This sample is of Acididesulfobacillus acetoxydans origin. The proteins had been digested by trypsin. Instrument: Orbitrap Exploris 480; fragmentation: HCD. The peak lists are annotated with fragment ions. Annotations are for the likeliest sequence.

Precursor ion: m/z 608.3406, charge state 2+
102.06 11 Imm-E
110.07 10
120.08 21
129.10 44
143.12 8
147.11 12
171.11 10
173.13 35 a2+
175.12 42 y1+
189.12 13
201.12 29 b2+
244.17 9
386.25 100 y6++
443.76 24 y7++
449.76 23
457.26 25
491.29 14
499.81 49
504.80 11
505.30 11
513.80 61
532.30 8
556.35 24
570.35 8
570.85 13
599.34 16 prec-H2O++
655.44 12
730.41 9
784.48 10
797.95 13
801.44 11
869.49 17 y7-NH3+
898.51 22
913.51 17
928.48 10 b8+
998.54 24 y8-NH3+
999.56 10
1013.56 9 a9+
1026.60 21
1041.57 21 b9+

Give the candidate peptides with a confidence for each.
* SLEDVREVLR | 98%

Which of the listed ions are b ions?
b2, b8 and b9.

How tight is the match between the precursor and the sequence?
We calculate m/z 608.3382, so the error is +3.9 ppm.

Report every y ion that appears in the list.
y1, y6 and y7.